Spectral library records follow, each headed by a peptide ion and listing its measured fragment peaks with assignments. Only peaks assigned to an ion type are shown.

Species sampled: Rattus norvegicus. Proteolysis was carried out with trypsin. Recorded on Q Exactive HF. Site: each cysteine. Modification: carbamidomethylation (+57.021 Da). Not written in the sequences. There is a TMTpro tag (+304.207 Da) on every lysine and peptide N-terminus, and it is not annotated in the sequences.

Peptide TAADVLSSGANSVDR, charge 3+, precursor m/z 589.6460
175.119	16	y1
305.215	27	tag ion
477.299	9	b2
548.337	12	b3
663.363	100	b4
718.349	23	y7
762.431	55	b5
805.381	24	y8
892.411	47	y9
1005.496	10	y10
Probability correct: 0.99

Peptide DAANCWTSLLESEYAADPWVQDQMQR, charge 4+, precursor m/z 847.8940
136.076	19	immonium Y
159.092	54	immonium W
175.119	7	y1
199.071	3	int(ES-H2O)
207.113	3	int(YA-CO)
217.082	4	int(ES)
235.108	4	int(YA)
243.134	4	int(LE)
256.144	9	int(PW-CO)
284.140	15	int(PW)
303.178	4	y2
346.120	3	int(ANC)
380.145	5	int(SEY)
383.208	4	int(PWV)
399.166	3	int(DPW)
420.241	4	b1
421.172	4	int(YAAD)
434.218	5	y3
491.279	10	b2
545.250	3	y4-NH3
562.274	17	y4
562.316	17	b3
676.359	33	b4
677.304	17	y5
788.336	6	y6-NH3
805.362	46	y6
808.394	7	a5
836.389	65	b5
904.430	35	y7
1005.450	5	b6-NH3
1022.469	18	b6
1090.510	14	y8
1105.503	7	b7-H2O
1123.516	6	b7
1170.538	5	y9-NH3
1187.562	100	y9
1192.537	28	b8-H2O
1210.548	6	b8
1302.590	14	y10
1305.621	16	b9-H2O
1323.633	6	b9
1373.627	10	y11
1418.702	3	b10-H2O
1436.718	5	b10
1444.664	7	y12
1607.728	3	y13
Probability correct: 0.99

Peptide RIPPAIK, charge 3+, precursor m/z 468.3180
231.161	13	b1^2+
305.214	20	tag ion
415.276	11	y5^2+
451.320	40	y1
461.315	9	b1
546.404	5	a2
557.373	35	b2-NH3
564.403	14	y2
635.441	10	y3
732.494	21	y4
811.548	12	a5
822.514	7	b5-NH3
829.546	20	y5
839.542	15	b5
924.631	18	a6
952.627	12	b6
1402.937	100	precursor
Probability correct: 0.99

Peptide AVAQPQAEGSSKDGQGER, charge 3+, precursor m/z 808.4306
175.119	13	y1
305.214	6	tag ion
348.256	4	a1
376.251	17	b1
475.320	17	b2
546.263	100	y5
546.357	21	b3
643.278	4	y6-H2O
646.421	6	a4
661.290	15	y6
674.416	48	b4
727.364	3	y11^2+
802.430	5	precursor-H2O^3+
899.527	4	b6
1099.606	7	b8
1180.622	3	y8
1324.678	20	y10
1524.756	5	y12
1731.853	4	y14-H2O
1749.867	54	y14
1762.990	3	b12
1878.026	32	b13
1948.967	9	y16
Probability correct: 0.99

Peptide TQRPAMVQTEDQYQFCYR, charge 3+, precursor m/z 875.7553
136.076	17	immonium Y
175.119	26	y1
321.156	8	y2-NH3
338.182	8	y2
481.186	10	y3-NH3
498.212	9	y3
628.254	7	y4-NH3
645.281	16	y4
673.394	16	b3-NH3
690.421	13	b3
770.447	11	b4-NH3
773.339	19	y5
841.484	25	b5-NH3
936.402	22	y6
961.555	7	a6
972.524	17	b6-NH3
989.550	11	b6
1047.434	16	y7-NH3
1060.626	12	a7
1064.459	100	y7
1071.595	8	b7-NH3
1088.620	15	b7
1179.486	33	y8
1188.681	7	a8
1216.677	27	b8
1308.531	19	y9
1317.727	11	b9
1409.578	30	y10
1446.768	21	b10
1520.612	9	y11-NH3
1537.636	19	y11
1561.795	79	b11
1636.705	12	y12
1661.856	13	a12
1689.851	47	b12
1824.919	7	a13
1852.917	25	b13
1935.835	28	y15
1980.973	24	b14
2219.992	7	y17
Probability correct: 0.99